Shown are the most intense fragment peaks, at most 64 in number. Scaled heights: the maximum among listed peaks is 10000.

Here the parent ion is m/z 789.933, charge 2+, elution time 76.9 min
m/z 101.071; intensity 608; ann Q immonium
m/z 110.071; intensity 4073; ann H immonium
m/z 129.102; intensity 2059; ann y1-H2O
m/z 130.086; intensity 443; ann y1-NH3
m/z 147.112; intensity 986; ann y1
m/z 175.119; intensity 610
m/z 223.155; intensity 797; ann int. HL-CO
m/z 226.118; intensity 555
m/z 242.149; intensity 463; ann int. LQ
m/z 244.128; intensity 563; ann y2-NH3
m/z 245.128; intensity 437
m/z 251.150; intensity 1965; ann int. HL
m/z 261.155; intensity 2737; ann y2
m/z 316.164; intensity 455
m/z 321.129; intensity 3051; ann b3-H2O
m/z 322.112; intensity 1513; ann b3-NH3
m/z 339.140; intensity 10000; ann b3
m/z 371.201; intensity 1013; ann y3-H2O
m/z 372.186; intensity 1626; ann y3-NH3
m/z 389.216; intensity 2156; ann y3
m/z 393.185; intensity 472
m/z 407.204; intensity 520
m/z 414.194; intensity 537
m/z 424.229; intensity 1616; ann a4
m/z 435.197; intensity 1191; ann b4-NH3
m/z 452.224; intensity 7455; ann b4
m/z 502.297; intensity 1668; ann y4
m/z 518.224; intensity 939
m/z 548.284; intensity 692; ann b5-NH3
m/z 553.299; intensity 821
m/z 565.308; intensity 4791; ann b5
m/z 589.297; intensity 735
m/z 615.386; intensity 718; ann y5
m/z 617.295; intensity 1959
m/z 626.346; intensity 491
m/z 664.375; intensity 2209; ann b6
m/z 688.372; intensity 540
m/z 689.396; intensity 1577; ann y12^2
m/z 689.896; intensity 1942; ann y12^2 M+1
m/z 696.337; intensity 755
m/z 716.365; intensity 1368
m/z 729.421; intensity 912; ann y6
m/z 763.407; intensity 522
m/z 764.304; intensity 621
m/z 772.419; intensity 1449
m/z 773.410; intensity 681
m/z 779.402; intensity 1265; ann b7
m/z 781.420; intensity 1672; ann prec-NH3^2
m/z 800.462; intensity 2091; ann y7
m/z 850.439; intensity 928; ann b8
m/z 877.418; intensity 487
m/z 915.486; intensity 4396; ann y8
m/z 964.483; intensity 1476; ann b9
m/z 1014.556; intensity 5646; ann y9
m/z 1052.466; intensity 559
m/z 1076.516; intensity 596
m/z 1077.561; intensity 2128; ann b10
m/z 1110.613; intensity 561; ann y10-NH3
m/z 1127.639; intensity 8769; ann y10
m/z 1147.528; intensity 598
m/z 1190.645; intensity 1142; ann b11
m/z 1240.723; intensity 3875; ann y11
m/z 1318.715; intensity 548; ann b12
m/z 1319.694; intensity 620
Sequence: SNHLLVDANLLQNK (confident)
Mods: none
Molecular formula: C68H115N21O22
Explained intensity: 84%
Backbone bonds with an ion: 12 of 13
Stretches of unproven order: S1-N2

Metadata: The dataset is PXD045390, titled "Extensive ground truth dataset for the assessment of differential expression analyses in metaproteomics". Peptides were produced with trypsin as the protease. Precursors were fragmented using HCD; instrument: Orbitrap Exploris 480.